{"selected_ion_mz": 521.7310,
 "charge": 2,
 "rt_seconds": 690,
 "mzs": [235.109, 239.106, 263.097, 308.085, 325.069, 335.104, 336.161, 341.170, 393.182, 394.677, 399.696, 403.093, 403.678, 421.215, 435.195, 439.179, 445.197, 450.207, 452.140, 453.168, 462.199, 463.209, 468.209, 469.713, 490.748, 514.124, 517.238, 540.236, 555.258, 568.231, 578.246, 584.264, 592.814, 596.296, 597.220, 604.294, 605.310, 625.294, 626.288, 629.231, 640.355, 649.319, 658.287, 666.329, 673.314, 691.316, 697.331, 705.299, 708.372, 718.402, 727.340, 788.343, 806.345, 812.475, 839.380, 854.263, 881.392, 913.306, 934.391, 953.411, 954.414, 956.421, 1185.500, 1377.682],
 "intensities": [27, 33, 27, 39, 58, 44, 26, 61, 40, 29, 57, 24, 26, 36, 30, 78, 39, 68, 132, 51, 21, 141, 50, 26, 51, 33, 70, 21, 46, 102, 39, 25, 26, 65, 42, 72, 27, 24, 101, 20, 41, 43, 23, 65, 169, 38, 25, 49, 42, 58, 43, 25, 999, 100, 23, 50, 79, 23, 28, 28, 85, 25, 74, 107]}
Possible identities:
- THPGGPGSDFA (high)
Chemical formula: C45H63N13O16; Precursor mass error: -4.0 ppm; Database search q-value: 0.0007; Precursor neutral mass: 1041.447 Da; Peptide ends: one end was not made by the enzyme; Order not shown by the fragments: T1-P3, P6-G7
Matched peaks:
b9: 806.345
b8-H2O: 673.314
y4: 439.179
b7: 604.294
b5: 450.207
b10-H2O(2+): 468.209
b4: 393.182
b8: 691.316
b9-H2O(2+): 394.677
b10: 953.411
b3: 336.161
b9(2+): 403.678
b9-H2O: 788.343
y10-H2O(2+): 462.199

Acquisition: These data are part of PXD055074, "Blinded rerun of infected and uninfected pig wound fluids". The sample comes from Sus scrofa domesticus. Experimental condition: material: wound fluid from dressing; time: 24 hours post infection (day 1); extract: endogenous peptides (30 kDa filtrate). Cleaved with trypsin. Which instrument? timsTOF HT.